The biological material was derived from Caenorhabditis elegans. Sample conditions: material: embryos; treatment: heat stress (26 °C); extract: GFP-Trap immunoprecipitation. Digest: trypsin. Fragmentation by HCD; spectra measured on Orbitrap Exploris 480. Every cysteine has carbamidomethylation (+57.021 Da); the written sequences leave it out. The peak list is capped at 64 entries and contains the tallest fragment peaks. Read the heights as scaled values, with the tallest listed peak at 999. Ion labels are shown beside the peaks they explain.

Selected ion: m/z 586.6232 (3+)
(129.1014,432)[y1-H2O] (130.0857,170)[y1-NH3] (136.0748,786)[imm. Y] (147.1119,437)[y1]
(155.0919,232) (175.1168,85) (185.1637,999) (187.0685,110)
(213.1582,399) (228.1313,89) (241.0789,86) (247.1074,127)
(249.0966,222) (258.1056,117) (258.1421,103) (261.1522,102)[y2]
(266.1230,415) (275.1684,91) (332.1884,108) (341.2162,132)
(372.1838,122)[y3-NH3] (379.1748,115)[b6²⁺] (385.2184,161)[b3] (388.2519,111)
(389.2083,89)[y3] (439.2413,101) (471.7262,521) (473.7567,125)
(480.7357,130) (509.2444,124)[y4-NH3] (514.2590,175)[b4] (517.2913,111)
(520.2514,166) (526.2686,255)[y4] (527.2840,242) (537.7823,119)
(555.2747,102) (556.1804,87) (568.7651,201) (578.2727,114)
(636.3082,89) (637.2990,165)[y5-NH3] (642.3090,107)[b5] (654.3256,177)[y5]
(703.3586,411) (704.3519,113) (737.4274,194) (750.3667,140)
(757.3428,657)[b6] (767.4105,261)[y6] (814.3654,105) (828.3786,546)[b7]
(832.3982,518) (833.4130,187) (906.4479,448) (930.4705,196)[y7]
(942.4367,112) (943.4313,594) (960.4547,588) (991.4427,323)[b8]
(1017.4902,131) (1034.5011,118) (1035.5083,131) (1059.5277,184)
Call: RLDEQDAYLQHQNK
Probability correct: 99%
Other candidates: nothing close
Modifications: none
Error: -0.8 ppm
Bonds covered: 11 of 13
Protein: ATP-dependent RNA helicase (mel-46, G5ED26)
Protein positions: 832-845
Order not shown by the fragments: R1-D3